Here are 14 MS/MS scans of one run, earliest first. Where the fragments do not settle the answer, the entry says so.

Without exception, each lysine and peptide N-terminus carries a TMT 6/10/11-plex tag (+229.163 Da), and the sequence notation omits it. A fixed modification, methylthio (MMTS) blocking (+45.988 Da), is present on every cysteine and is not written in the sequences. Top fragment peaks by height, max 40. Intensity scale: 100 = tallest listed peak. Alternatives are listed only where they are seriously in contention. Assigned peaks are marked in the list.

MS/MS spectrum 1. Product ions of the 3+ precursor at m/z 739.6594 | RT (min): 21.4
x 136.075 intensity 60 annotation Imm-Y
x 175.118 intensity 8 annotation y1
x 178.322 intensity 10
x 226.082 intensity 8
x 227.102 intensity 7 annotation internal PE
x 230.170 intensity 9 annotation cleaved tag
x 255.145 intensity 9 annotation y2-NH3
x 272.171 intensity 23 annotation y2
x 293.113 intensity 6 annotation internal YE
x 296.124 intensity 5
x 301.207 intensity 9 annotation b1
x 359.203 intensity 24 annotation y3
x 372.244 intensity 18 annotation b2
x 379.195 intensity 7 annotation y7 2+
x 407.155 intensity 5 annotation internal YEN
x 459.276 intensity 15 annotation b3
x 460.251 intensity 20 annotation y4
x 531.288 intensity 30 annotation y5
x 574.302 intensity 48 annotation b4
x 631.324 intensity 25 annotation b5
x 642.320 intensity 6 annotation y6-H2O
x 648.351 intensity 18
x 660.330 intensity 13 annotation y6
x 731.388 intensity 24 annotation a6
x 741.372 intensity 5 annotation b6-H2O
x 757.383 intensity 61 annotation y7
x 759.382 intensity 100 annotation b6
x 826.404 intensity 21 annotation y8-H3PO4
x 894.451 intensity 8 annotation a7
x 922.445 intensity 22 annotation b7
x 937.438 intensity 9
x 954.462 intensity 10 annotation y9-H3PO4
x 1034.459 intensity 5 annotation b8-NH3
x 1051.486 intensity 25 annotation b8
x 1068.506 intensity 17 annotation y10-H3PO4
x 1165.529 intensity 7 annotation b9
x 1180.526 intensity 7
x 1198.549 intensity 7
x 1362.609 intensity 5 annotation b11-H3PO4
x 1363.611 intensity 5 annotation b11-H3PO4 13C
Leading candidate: AASDGQYENQS(ph)PEATSPR [99%]
Chemical formula: C85[13C]4H139N25[15N]O38P; Calculated monoisotopic mass: 2215.9586 Da; Backbone bonds with an ion: 16 of 17; Organism: Mus musculus

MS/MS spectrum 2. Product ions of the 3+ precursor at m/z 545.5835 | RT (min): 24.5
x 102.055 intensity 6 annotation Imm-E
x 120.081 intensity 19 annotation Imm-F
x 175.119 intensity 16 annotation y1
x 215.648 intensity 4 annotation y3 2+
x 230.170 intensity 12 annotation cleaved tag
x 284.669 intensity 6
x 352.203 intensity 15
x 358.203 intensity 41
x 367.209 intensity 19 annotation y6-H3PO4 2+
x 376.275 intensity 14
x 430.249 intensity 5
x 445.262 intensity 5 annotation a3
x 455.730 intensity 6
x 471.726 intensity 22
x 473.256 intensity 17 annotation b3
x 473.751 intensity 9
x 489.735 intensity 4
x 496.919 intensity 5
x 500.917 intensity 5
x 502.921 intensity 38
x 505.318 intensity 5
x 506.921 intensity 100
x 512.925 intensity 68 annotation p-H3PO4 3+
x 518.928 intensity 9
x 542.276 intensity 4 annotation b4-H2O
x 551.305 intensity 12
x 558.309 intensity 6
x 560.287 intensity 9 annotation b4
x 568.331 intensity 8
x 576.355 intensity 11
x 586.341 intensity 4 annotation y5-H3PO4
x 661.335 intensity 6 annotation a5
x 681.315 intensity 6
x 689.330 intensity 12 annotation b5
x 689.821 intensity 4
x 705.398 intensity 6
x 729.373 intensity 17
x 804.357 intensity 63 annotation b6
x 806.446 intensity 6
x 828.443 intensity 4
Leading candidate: GGESEDFSS(ph)VRR [55%]; or GGESEDFS(ph)SVRR [40%]
Organism: Mus musculus

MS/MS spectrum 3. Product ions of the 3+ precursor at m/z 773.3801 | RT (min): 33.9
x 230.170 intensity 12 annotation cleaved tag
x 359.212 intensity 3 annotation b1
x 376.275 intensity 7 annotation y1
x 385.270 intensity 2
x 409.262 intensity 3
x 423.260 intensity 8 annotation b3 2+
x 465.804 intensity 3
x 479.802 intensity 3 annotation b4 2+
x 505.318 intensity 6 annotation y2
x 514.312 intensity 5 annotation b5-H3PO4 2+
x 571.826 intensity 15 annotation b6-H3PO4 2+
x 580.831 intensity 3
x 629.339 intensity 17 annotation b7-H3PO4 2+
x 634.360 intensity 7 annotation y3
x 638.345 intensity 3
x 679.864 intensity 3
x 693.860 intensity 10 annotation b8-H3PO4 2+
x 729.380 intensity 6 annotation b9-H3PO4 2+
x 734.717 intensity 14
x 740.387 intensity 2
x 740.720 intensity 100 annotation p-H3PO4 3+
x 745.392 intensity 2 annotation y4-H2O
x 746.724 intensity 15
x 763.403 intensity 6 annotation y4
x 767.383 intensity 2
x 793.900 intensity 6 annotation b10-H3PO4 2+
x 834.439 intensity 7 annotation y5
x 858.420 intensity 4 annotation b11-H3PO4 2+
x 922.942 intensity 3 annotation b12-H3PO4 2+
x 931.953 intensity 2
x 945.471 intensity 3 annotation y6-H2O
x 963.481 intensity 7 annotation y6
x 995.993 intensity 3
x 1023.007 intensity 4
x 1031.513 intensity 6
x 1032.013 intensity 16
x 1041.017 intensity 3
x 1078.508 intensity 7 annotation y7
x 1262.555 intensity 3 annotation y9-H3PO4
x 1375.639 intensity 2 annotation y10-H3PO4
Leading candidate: EKEIS(ph)DDEAEEEK [99%]
Chemical formula: C86[13C]12H160N18[15N]3O40P; Calculated monoisotopic mass: 2317.1183 Da; Backbone bonds with an ion: 10 of 12; Organism: Mus musculus

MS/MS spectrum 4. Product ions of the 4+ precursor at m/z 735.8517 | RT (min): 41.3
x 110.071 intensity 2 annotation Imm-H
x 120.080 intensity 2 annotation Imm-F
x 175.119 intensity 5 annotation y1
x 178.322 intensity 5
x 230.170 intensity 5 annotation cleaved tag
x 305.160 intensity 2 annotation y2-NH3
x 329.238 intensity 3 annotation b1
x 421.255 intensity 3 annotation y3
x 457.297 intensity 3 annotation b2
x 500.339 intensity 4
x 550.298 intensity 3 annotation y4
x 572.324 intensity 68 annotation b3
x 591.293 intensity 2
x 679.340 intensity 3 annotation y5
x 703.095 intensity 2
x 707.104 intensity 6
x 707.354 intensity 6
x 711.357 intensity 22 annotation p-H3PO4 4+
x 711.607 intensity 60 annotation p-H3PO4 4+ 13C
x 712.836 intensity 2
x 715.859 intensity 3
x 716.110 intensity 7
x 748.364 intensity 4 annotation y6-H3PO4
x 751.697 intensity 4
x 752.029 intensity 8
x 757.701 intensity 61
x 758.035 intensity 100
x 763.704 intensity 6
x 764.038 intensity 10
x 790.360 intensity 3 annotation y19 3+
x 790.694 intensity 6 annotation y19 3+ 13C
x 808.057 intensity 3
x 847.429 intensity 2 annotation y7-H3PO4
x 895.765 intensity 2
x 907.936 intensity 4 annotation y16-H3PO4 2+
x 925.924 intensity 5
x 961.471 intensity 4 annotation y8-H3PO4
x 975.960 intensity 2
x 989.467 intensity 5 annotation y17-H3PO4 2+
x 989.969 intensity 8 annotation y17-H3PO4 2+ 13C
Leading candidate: VQDHRYPGREVGEENVS(ph)EEVFR [99%]
Chemical formula: C120[13C]4H192N36[15N]O44P; Calculated monoisotopic mass: 2939.3766 Da; Backbone bonds with an ion: 7 of 21; Organism: Mus musculus

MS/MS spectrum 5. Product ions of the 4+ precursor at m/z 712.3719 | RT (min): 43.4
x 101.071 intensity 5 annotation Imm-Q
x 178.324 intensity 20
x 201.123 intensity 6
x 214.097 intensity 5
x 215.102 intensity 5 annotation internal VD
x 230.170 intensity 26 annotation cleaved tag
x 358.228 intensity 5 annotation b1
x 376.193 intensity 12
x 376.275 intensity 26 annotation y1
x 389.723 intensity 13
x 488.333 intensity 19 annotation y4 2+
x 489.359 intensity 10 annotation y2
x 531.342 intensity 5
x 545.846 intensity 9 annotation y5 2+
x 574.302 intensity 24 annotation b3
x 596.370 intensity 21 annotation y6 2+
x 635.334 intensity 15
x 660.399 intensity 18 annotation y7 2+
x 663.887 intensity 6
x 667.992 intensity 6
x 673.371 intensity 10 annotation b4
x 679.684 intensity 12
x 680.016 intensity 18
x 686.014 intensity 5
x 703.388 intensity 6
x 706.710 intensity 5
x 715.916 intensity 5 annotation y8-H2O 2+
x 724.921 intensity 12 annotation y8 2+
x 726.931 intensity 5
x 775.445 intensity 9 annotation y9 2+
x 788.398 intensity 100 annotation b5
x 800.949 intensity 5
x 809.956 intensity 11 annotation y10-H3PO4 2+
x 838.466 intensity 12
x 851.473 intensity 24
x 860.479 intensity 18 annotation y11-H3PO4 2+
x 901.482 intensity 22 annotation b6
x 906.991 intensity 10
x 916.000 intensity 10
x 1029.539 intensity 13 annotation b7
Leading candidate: QSEVDIQTS(ph)TEQTDKEIK [90%]
Chemical formula: C109[13C]12H204N26[15N]3O46P; Calculated monoisotopic mass: 2845.4566 Da; Backbone bonds with an ion: 14 of 17; Organism: Mus musculus

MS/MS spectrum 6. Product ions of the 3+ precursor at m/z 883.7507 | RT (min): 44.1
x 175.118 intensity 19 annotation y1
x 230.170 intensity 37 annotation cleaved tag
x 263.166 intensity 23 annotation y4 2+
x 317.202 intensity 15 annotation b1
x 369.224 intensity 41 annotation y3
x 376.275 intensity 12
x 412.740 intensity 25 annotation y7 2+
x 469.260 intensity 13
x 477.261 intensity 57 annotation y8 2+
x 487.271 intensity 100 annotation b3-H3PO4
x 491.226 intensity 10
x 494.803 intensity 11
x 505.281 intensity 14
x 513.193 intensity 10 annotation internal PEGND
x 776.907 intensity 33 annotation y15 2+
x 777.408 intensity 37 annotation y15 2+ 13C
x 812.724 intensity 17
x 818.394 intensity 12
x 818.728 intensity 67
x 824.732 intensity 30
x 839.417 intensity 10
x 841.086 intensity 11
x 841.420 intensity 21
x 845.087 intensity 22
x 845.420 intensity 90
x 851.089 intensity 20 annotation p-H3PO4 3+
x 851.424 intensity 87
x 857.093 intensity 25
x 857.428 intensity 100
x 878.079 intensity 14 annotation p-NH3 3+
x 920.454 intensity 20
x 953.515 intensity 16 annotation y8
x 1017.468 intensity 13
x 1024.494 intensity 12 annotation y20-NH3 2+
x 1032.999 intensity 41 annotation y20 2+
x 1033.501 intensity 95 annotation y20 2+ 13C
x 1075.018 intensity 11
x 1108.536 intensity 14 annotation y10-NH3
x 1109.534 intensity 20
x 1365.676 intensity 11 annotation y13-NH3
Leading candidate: SST(ph)PEGNDVAGSLGDEGLERPPR [75%]; or SS(ph)TPEGNDVAGSLGDEGLERPPR [10%]
Organism: Mus musculus

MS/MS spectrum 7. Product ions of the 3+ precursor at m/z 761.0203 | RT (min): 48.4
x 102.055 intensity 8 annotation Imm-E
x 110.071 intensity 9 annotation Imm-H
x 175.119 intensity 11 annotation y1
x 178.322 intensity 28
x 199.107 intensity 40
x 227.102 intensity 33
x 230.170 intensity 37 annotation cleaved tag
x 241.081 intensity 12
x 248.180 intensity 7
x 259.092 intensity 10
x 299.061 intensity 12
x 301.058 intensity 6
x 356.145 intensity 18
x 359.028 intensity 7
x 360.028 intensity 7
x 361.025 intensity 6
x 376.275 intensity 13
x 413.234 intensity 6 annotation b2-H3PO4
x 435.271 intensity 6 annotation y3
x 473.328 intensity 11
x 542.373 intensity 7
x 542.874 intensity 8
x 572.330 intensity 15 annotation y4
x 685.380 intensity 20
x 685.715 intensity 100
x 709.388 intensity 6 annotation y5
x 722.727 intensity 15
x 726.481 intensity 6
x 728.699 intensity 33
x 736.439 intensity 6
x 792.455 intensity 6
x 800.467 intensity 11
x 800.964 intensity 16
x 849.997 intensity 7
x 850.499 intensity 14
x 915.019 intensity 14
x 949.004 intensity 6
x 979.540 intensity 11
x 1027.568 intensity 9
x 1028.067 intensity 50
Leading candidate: NS(ph)ITSSSDGEDGLHHFLR [65%]; or NSITS(ph)SSDGEDGLHHFLR [10%]; or NSIT(ph)SSSDGEDGLHHFLR [10%]

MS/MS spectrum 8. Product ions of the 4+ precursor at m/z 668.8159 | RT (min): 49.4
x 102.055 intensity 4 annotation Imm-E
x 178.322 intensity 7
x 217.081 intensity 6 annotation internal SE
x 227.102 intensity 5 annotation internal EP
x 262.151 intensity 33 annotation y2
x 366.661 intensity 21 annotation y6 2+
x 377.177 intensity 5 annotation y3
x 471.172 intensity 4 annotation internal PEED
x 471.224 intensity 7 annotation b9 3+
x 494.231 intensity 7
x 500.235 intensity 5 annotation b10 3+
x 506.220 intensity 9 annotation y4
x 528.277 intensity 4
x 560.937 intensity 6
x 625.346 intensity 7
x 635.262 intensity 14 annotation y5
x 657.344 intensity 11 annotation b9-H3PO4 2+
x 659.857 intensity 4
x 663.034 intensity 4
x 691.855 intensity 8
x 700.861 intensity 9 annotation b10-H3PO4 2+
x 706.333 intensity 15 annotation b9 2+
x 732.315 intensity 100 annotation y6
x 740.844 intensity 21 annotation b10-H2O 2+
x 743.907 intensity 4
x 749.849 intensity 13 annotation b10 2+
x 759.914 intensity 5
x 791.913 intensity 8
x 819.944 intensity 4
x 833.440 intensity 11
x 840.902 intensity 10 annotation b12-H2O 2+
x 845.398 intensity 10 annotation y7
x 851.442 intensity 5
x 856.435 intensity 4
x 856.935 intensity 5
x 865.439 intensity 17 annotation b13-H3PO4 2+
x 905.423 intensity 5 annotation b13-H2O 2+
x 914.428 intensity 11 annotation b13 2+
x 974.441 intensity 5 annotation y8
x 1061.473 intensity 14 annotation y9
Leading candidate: RM(ox)S(ph)REPTLDSISELPEEDSR [55%]; or RM(ox)SREPT(ph)LDSISELPEEDSR [40%]
Organism: Mus musculus

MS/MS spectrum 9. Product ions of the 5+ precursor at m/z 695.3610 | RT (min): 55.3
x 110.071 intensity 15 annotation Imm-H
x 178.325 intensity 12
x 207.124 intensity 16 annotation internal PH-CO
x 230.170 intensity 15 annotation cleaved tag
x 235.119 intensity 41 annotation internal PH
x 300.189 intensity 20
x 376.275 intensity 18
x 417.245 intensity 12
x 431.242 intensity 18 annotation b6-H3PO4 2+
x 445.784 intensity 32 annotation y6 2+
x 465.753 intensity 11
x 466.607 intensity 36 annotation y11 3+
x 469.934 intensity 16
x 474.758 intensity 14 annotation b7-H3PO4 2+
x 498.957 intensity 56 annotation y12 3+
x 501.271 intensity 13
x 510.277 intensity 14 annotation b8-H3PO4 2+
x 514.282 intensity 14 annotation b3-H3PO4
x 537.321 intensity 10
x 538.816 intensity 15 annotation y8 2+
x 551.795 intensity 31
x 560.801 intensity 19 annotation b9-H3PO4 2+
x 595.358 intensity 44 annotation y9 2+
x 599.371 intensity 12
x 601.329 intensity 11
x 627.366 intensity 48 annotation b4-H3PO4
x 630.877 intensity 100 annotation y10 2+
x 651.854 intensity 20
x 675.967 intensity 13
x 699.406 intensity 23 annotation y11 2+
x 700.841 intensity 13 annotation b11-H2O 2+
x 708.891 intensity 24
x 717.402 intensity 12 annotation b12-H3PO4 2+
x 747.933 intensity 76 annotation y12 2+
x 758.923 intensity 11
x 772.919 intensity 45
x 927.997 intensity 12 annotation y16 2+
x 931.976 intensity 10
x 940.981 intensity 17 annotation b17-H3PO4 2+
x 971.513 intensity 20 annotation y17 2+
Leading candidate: SQS(ph)LPHSATVTLSGTSDPHALADSALSKR [60%]; or S(ph)QSLPHSATVTLSGTSDPHALADSALSKR [40%]
Organism: Mus musculus

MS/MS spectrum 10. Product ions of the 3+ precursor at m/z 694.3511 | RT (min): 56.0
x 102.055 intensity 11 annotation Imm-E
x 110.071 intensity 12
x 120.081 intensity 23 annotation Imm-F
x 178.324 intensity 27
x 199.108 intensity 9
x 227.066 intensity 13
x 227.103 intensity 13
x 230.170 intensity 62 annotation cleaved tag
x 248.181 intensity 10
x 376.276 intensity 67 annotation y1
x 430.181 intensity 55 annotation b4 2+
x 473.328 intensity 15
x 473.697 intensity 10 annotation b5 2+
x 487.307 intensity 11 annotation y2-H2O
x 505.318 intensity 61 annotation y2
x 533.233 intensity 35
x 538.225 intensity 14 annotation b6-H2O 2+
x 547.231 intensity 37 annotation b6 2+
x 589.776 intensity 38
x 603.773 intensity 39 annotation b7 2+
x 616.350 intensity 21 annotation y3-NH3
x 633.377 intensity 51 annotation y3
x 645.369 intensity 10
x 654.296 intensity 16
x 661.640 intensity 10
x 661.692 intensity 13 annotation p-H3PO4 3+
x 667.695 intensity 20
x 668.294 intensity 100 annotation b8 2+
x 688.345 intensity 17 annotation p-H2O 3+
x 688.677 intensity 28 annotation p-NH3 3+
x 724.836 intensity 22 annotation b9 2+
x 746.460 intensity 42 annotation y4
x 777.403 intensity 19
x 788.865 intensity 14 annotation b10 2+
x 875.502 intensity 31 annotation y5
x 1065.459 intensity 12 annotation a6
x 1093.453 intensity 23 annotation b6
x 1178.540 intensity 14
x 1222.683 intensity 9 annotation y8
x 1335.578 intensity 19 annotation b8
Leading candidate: DRY(ph)DSFIELQEK [99%]
Chemical formula: C84[13C]8H144N19[15N]2O31P; Calculated monoisotopic mass: 2080.0284 Da; Backbone bonds with an ion: 8 of 11; Organism: Mus musculus

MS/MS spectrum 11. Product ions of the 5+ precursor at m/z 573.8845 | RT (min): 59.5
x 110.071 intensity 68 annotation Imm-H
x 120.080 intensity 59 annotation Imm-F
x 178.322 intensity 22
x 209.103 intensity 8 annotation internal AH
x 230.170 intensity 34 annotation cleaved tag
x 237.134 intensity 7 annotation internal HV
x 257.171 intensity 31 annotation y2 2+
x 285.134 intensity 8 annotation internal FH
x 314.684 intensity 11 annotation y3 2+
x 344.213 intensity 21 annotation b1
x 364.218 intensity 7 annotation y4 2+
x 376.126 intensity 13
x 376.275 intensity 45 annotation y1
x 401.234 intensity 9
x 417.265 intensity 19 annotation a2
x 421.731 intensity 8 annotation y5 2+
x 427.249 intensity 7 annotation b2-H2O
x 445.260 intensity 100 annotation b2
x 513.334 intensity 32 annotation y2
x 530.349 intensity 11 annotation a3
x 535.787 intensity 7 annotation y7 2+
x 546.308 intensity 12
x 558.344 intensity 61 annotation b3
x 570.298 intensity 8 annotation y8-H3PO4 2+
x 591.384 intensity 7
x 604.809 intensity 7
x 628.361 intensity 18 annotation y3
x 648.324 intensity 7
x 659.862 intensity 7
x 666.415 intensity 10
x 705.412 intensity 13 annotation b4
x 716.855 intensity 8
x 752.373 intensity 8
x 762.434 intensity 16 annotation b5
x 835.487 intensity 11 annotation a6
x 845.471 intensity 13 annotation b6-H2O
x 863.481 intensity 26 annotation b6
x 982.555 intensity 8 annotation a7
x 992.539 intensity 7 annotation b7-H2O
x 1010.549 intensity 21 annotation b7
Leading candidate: NTLFGTFHVAHSSS(ph)LDDVDHK [65%]; or NTLFGTFHVAHS(ph)SSLDDVDHK [20%]; or NTLFGTFHVAHSS(ph)SLDDVDHK [15%]
Organism: Mus musculus

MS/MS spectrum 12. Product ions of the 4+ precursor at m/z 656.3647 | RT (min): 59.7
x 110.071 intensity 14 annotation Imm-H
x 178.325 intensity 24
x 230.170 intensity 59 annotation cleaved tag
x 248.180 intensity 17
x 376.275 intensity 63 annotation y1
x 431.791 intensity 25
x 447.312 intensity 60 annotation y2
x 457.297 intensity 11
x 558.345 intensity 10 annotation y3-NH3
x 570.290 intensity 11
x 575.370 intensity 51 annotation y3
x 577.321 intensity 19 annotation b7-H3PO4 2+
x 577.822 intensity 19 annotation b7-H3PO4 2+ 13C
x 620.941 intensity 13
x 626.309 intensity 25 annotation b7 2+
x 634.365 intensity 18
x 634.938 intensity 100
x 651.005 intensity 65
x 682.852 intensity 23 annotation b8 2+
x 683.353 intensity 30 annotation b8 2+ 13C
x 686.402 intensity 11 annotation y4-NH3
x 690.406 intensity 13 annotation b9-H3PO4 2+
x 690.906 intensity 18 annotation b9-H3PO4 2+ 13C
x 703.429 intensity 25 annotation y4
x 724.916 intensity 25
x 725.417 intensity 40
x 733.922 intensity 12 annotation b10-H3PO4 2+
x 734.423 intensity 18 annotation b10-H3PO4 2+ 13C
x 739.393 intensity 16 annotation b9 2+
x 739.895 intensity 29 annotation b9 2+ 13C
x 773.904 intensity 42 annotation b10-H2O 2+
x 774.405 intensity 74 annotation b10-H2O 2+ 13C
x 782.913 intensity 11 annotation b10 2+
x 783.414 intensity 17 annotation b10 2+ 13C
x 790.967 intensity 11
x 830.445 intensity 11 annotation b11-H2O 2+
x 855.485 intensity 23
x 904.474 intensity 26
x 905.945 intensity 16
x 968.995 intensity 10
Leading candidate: KHSS(ph)TGDLLSIELQQAK [40%]; or KHS(ph)STGDLLSIELQQAK [35%]; or KHSST(ph)GDLLSIELQQAK [25%]
Organism: Mus musculus

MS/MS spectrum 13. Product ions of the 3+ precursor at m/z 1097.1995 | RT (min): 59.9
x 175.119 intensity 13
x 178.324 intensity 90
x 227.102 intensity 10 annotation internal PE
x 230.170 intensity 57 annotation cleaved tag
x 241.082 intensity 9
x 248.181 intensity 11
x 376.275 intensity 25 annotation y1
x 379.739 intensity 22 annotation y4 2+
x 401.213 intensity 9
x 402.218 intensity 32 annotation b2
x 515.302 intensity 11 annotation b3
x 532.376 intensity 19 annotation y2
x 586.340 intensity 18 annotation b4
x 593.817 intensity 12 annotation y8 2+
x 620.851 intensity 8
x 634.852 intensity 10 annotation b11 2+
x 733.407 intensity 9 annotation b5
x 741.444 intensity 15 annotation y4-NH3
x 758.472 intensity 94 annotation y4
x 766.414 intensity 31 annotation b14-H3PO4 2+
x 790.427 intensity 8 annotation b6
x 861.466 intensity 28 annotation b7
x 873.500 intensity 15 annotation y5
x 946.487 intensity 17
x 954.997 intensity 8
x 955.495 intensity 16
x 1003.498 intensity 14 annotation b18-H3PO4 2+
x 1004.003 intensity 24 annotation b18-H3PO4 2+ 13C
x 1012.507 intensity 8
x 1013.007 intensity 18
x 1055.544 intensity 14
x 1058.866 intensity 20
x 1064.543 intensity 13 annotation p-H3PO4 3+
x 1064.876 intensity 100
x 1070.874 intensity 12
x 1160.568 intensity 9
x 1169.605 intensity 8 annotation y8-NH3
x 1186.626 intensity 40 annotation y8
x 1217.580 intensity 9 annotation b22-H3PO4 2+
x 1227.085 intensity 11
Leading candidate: GDLAFGAPGPRPPS(ph)PFDDPTDDPERK [99%]
Chemical formula: C137[13C]8H220N35[15N]2O48P; Calculated monoisotopic mass: 3288.5858 Da; Backbone bonds with an ion: 12 of 25; Organism: Mus musculus

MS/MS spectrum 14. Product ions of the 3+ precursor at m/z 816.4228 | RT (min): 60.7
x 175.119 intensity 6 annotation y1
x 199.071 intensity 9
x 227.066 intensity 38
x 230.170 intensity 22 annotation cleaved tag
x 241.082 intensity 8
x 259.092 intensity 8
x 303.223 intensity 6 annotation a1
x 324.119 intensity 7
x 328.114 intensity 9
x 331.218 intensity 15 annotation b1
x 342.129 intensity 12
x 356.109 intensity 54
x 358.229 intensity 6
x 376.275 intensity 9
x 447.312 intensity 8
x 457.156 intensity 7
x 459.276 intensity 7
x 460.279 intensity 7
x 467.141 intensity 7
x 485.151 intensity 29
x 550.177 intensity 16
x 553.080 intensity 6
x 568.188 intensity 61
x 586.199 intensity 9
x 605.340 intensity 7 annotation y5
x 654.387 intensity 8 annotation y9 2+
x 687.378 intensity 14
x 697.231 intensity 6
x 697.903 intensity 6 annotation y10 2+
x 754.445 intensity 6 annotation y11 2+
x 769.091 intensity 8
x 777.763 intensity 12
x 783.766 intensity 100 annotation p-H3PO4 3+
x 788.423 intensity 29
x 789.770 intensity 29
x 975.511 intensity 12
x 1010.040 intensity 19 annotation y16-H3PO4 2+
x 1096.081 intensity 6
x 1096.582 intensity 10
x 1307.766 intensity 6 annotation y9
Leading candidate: TPSS(ph)EEISPTKFPGLYR [50%]; or TPS(ph)SEEISPTKFPGLYR [40%]
Organism: Mus musculus

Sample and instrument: The biological source of the sample is Mus musculus. Conditions of this sample: strain: C57BL/6J; material: quadriceps muscle; extract: TiO2 phosphopeptide enrichment (acetyl-lysine flow-through); sex: female; mixed groups: young, aged, aged + Corylin, pooled reference. Digest: trypsin. Instrument = Orbitrap Fusion Lumos.